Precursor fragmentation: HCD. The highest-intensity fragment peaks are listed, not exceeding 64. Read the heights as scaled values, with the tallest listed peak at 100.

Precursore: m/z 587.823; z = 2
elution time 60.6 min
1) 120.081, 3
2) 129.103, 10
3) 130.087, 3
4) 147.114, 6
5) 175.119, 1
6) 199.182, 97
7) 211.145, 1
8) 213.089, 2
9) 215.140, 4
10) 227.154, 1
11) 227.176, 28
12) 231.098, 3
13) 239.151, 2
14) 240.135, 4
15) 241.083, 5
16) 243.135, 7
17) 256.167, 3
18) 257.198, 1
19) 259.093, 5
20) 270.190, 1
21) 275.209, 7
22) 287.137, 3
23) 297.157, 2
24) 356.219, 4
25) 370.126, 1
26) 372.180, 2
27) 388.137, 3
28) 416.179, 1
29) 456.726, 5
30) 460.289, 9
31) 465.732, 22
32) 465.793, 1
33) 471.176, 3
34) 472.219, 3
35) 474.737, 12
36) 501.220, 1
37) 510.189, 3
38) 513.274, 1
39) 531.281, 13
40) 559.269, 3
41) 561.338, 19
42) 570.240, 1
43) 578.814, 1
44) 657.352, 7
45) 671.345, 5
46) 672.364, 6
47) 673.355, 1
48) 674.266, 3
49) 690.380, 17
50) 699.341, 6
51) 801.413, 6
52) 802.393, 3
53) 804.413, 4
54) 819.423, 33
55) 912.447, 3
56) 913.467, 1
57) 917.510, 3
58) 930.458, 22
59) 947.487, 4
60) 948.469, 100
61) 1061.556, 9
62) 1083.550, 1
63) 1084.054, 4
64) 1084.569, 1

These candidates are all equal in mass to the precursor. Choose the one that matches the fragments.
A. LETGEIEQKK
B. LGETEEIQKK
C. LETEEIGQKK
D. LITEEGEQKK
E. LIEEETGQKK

E
Matched ions (b and y): 5 for A, 4 for B, 6 for C, 7 for D and 12 for E.

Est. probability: 99%
Peak labels:
y1-H2O	129.103
y1-NH3	130.087
y1	147.114
a2	199.182
ET-H2O internal	213.089
IE-CO internal	215.140
b2	227.176
ET internal	231.098
EE-H2O internal	241.083
IE internal	243.135
y2-H2O	257.198
EE internal	259.093
y2	275.209
TGQ internal	287.137
b3	356.219
EEE-H2O internal	370.126
IEE internal	372.180
EEE internal	388.137
ETGQ internal	416.179
y4	460.289
y8-H2O^2	465.732
y8^2	474.737
IEEE internal	501.220
y9^2	531.281
y5	561.338
p-H2O^2	578.814
y6-H2O	672.364
y6-NH3	673.355
y6	690.380
y7-H2O	801.413
y7-NH3	802.393
y7	819.423
y8-H2O	930.458
y8	948.469
y9	1061.556